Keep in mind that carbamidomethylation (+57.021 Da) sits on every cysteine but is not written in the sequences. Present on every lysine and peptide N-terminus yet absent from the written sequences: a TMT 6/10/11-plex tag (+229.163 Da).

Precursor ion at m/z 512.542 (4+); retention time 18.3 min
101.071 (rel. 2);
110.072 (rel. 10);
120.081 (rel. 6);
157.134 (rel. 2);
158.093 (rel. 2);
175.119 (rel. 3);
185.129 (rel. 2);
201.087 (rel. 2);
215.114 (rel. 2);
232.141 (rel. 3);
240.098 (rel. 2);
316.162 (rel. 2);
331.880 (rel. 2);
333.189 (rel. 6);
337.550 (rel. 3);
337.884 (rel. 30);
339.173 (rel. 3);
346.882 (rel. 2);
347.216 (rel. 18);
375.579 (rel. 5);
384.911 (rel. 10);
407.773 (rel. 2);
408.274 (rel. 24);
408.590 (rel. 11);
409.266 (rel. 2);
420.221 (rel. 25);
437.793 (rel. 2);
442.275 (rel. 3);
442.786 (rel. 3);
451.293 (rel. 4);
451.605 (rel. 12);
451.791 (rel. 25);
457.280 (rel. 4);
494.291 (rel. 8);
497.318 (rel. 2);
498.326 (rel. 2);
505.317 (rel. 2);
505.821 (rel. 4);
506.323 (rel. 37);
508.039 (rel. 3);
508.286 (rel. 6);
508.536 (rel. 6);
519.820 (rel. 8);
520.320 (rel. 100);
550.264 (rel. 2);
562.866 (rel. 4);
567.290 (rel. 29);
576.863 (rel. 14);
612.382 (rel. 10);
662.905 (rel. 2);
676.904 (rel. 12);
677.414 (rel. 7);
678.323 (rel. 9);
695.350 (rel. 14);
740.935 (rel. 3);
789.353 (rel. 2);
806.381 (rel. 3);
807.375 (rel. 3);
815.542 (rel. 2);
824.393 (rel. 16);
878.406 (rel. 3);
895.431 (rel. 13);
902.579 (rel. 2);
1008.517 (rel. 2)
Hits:
1) KLDSHLAEQFSTGR - 90%
Mods: only the fixed ones | Formula: C84[13C]8H149N23[15N]2O27 | Matched intensity: 76% | Cleavages seen: 11 of 13 | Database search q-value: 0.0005 | Taxon: Chlamydomonas reinhardtii | Precursor neutral mass: 2046.139 Da | Order not fixed by the main ion series: K1-D3
Marked peaks: y1 175.119; y2 232.141; y3 333.189; y4 420.221; y5 567.290; y6 695.350; y7 824.393; y8 895.431; y9 1008.517; b3 815.542; b3++ 408.274; b4 902.579; b4++ 451.791; b5++ 520.320; b5+++ 347.216; b6++ 576.863; b6+++ 384.911; b7++ 612.382; b7+++ 408.590; b8++ 676.904; b8+++ 451.605; b9++ 740.935; b9+++ 494.291; y1-NH3 158.093; y2-NH3 215.114; y3-NH3 316.162; y5-NH3 550.264; y6-NH3 678.323; y6-H2O++ 339.173; y7-H2O 806.381; y8-NH3 878.406; b4-H2O++ 442.786; precursor-H2O++++ 508.039; precursor-NH3++++ 508.286; LA-CO internal 157.134; LA internal 185.129; AE internal 201.087; imm(Q) 101.071; imm(H) 110.072; imm(F) 120.081; precursor-NH3++++ isotope 508.536

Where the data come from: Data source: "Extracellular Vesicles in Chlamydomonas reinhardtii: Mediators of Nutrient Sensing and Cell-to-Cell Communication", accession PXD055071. Taxonomy: Chlamydomonas reinhardtii. Experimental condition: material: extracellular vesicles from culture medium. enzyme=trypsin. Instrument used: Orbitrap Fusion. Fragmentation used: HCD.